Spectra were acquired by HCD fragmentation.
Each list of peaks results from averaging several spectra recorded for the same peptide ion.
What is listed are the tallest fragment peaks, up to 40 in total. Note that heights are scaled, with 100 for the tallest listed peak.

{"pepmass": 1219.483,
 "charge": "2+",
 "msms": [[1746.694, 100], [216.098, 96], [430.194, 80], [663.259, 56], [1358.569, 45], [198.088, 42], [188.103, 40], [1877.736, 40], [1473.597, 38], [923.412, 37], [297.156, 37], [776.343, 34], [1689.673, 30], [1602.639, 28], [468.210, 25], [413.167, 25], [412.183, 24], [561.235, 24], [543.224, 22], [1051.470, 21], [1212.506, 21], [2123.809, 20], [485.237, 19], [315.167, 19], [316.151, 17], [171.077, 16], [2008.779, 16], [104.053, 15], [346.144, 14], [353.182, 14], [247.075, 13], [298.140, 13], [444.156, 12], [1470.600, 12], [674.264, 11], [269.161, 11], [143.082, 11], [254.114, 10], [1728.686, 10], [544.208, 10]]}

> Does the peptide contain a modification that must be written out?
Yes. To report: carbamidomethylation on C12.

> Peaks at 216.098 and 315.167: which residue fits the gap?
The peaks are 99.069 apart, matching valine (V) with residue mass 99.068.

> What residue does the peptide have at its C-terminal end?
Glutamate (E)

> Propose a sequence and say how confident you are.
1. NTVDMMGSEDFC[Carbamidomethyl]QFLRDDEE, confident, 99%

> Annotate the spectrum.
imm. M 104.053 | a2 188.103 | b2-H2O 198.088 | b2 216.098 | int DM 247.075 | b3-H2O 297.156 | b3-NH3 298.140 | b3 315.167 | int TVD 316.151 | int VDM 346.144 | b4-H2O 412.183 | b4-NH3 413.167 | b4 430.194 | b5-H2O 543.224 | b5-NH3 544.208 | b5 561.235 | y5 663.259 | b6-H2O 674.264 | y6 776.343 | y7 923.412 | y8 1051.470 | y10 1358.569 | y11 1473.597 | y12 1602.639 | y13 1689.673 | y14-H2O 1728.686 | y14 1746.694 | y15 1877.736 | y16 2008.779 | y17 2123.809

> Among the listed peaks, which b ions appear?
b2, b3, b4 and b5.

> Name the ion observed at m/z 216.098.
The ion b2 accounts for m/z 216.098: the first 2 residues (NT), charge 1+.

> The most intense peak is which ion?
That peak, m/z 1746.694, is y14: the last 14 residues (GSEDFCQFLRDDEE), charge 1+.

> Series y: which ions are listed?
y5, y6, y7, y8, y10, y11, y12, y13, y14, y15, y16 and y17.